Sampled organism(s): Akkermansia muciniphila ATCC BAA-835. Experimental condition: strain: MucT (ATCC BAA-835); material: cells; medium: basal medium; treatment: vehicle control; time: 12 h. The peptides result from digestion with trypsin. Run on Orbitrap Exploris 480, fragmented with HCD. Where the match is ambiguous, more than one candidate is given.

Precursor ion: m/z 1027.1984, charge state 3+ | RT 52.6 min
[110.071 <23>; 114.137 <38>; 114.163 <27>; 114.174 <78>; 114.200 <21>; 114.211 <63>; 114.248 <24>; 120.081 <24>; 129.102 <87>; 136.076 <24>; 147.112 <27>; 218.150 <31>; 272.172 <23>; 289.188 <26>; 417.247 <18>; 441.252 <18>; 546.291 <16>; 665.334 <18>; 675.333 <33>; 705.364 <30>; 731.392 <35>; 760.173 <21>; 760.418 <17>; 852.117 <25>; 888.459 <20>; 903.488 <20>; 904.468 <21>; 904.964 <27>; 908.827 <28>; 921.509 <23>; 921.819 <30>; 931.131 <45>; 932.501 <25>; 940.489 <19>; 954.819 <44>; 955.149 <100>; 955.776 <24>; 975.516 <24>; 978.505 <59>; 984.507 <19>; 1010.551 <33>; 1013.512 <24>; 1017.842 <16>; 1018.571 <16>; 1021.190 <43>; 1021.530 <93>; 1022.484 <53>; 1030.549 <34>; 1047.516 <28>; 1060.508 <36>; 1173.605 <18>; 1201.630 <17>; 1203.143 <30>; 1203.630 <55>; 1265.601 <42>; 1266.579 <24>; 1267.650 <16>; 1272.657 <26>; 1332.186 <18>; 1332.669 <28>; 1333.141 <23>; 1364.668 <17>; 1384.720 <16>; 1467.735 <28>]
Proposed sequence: MADRILGMGDIVGLVEHAAARIDEEQAAK, near certain
Modifications: none; Molecular formula: C130H219N39O43S2; Monoisotopic mass: 3078.5590 Da; Mass error: +4.7 ppm; Bond coverage: 15 of 28; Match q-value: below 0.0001; Protein match: Signal recognition particle protein (ffh, B2UPS9); Observed mass: 3078.573 Da; Residues whose order the peaks leave open: M1-M8, G9-D10, L14-E16, A20-D23
Ion assignments: imm(H) at 110.07 | y(1)-18 at 129.10 | y(1) at 147.11 | y(2) at 218.15 | y(3) at 289.19 | y(4) at 417.25 | y(5) at 546.29 | b(13)(2+) at 665.33 | y(6) at 675.33 | y(13)(2+) at 705.36 | b(8) at 888.46 | b(17)(2+) at 904.47 | b(17)(2+)+i at 904.96 | b(19)(2+) at 975.52 | y(19)(2+) at 1010.55 | parent-18(3+) at 1021.19 | parent-17(3+) at 1021.53 | b(10) at 1060.51 | b(11) at 1173.61 | y(11) at 1201.63 | b(23)(2+) at 1203.14 | b(24)(2+) at 1267.65 | b(12) at 1272.66 | b(25)(2+) at 1332.19